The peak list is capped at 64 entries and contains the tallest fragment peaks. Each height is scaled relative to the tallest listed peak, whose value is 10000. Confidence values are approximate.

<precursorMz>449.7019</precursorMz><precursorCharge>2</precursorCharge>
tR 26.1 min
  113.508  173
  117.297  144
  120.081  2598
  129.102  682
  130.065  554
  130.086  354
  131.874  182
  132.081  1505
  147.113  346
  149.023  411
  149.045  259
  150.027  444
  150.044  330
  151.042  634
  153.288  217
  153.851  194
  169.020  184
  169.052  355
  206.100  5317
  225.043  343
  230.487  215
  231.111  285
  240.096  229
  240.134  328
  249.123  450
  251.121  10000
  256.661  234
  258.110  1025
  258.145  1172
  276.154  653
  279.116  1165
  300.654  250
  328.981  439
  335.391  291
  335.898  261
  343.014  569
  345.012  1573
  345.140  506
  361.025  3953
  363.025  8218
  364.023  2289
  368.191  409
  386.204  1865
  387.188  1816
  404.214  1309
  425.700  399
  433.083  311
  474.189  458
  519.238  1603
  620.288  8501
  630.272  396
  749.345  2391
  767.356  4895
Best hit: MFTDQEK (confidence 99%)
Mods: none; Calculated mass: 897.3902 Da; Error: -1.1 ppm; From protein: Coiled-coil domain-containing protein 90B, mitochondrial (CCDC90B, Q9GZT6); Protein positions: 180-186; Organism: Homo sapiens; Precursor neutral mass: 897.389 Da
Labelled peaks:
147.113 → y1
276.154 → y2
404.214 → y3
519.238 → y4
620.288 → y5
767.356 → y6
279.116 → b2
129.102 → y1-H2O
130.086 → y1-NH3
258.145 → y2-H2O
386.204 → y3-H2O
387.188 → y3-NH3
749.345 → y6-H2O
251.121 → a2
231.111 → internal FT-H2O
240.096 → internal QE-H2O
249.123 → internal FT
258.110 → internal QE
345.140 → internal TDQ
120.081 → Imm-F

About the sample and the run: The sample is from Homo sapiens. Method used for fragmentation: HCD.